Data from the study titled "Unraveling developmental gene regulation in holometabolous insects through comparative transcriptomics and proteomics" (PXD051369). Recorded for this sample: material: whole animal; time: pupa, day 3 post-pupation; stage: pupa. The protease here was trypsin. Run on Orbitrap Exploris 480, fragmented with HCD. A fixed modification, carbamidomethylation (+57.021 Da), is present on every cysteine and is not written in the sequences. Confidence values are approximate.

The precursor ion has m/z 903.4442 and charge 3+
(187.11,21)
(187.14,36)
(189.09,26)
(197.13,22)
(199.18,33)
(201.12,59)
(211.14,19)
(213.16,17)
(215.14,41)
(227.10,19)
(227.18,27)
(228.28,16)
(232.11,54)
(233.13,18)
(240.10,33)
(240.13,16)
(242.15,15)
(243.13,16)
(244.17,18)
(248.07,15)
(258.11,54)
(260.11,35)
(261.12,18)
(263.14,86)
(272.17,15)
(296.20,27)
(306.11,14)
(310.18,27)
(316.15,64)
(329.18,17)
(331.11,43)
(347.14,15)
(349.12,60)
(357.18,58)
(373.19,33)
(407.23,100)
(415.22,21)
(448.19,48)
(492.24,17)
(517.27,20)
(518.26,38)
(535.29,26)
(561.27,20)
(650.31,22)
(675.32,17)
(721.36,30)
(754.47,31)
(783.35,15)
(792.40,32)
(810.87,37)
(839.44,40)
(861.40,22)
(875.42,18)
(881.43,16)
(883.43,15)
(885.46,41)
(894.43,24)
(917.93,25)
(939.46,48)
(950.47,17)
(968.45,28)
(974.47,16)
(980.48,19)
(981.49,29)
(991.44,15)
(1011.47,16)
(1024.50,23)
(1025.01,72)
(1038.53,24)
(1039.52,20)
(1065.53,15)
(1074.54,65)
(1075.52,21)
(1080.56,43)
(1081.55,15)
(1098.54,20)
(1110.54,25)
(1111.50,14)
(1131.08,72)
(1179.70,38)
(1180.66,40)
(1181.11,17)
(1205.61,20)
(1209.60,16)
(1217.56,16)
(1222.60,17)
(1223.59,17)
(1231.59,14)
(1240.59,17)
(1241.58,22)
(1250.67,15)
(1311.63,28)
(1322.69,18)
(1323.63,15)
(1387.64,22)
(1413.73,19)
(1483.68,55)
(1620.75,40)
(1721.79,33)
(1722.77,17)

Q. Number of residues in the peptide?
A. Length: 25 residues.

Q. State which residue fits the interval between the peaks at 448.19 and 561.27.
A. The spacing comes out at 113.08. That corresponds to leucine or isoleucine (L/I), residue mass 113.08.

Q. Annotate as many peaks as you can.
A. {"407.23": "y_3", "1131.08": "y_21^2", "1025.01": "y_19^2", "1074.54": "y_20^2", "349.12": "b_3", "1483.68": "y_14", "258.11": "int(AAD)", "939.46": "y_8", "448.19": "b_4", "331.11": "b_3-H2O", "1620.75": "y_15", "518.26": "y_4-NH3", "810.87": "y_15^2", "1721.79": "y_16", "373.19": "int(CVI)", "792.40": "y_7", "721.36": "y_6", "1311.63": "y_12", "310.18": "y_2", "189.09": "b_2", "535.29": "y_4", "917.93": "y_17^2", "1038.53": "y_9", "861.40": "y_16^2", "650.31": "y_5", "561.27": "b_5", "974.47": "y_18^2", "1065.53": "y_20-H2O^2", "347.14": "int(SCV)"}

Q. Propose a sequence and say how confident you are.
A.
1. TSCVIVTILTHGDSGEVFAADQPYK (99%)

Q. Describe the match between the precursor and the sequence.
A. The theoretical value, m/z 903.4461, yields a relative error of -2.1 ppm.

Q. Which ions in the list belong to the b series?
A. b2, b3, b4 and b5.